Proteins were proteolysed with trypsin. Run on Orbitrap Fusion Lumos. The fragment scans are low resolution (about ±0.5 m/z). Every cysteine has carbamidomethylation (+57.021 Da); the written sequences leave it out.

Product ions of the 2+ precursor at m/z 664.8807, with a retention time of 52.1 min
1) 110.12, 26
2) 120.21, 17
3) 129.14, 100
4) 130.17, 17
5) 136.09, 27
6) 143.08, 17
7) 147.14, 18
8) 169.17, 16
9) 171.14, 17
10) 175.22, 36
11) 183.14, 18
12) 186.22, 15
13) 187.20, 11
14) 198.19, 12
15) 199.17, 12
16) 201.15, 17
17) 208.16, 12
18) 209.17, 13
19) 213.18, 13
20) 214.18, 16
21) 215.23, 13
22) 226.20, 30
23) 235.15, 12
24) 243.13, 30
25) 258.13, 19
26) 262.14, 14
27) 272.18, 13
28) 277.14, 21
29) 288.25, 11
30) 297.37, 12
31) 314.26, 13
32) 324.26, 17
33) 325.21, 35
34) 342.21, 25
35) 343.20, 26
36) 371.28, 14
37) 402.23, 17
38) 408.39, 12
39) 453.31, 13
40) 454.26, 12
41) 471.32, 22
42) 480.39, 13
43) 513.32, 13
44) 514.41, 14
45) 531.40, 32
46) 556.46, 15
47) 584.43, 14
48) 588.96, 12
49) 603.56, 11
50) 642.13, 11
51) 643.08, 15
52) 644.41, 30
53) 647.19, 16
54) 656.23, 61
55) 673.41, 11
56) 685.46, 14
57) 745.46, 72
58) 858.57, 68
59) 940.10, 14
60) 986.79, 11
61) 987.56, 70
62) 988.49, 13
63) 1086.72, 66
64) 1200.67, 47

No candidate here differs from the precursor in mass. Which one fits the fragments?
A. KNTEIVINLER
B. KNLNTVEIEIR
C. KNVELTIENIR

C.

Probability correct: 99%
Peak identities:
mz,ion
175.22,y1
226.20,b2-NH3
243.13,b2
288.25,y2
314.26,a3
324.26,b3-H2O
325.21,b3-NH3
342.21,b3
402.23,y3
453.31,b4-H2O
471.32,b4
513.32,y4-H2O
531.40,y4
584.43,b5
644.41,y5
656.23,precursor-H2O(2+)
685.46,b6
745.46,y6
858.57,y7
987.56,y8
988.49,y8 iso1
1086.72,y9
1200.67,y10